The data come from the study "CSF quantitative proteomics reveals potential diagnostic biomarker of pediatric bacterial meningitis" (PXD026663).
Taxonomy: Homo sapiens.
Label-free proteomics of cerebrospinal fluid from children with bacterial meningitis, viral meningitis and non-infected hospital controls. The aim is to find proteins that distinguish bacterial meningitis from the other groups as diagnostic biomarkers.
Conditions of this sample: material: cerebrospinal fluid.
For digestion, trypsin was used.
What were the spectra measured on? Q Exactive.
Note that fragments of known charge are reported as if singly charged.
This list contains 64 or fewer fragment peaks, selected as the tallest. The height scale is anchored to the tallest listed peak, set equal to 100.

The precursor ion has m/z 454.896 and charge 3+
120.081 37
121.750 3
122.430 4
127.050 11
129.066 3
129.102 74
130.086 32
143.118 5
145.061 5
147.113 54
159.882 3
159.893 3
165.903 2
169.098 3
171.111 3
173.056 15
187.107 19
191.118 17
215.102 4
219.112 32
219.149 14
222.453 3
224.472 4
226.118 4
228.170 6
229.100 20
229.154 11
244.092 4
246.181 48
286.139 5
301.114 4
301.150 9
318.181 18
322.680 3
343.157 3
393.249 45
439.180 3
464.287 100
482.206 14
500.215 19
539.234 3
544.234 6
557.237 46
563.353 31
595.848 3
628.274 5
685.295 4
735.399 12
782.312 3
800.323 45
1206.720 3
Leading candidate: C(+39.99)LKDGAGDVAFVK [moderate]
Observed mass: 1361.666 Da
Fragment ions:
464.287	y4
129.102	y1-H2O
147.113	y1
246.181	y2
557.237	b5
393.249	y3
800.323	b8
120.081	immonium F
130.086	y1-NH3
219.112	int(AF)
563.353	y5
229.100	a2
187.107	int(DV-CO)
500.215	b4
318.181	int(VAF)
191.118	int(AF-CO)
173.056	int(DG)
482.206	b4-H2O
735.399	y7
229.154	y2-NH3
301.150	int(KDG)
228.170	y2-H2O
145.061	int(DG-CO)
628.274	b6
143.118	int(VA-CO)
286.139	int(DVA)
244.092	int(DGA)
215.102	int(DV)
301.114	int(DGAG)
685.295	b7
782.312	b8-H2O
129.066	int(GA)
171.111	int(VA)